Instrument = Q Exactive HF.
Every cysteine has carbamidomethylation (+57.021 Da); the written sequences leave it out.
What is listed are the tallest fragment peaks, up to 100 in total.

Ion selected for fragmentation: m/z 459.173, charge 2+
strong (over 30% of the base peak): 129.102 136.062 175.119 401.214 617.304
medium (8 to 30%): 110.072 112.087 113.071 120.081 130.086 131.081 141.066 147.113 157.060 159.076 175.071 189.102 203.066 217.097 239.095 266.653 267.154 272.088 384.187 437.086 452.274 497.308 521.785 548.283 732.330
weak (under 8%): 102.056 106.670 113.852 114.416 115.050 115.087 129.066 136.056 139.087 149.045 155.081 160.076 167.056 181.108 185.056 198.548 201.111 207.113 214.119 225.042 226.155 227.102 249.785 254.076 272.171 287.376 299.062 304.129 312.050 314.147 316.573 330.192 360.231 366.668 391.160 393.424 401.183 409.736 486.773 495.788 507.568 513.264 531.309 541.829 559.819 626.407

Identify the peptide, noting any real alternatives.
SDS[Phospho]FPER
Match confidence: high
Competing matches: none

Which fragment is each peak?
401.214	y3+
175.119	y1+
617.304	y5-H3PO4+
548.283	y4+
272.088	b3-H3PO4+
203.066	b2+
120.081	imm. F
732.330	y6-H3PO4+
112.087	imm. R-NH3
175.071	a2+
384.187	y3-NH3+
102.056	imm. E
366.668	y6-H3PO4++
185.056	b2-H2O+

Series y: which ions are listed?
y1, y3 and y4.

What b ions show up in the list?
b2.

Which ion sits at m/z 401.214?
It is y3+ at m/z 401.214: the last 3 residues (PER), charge 1+.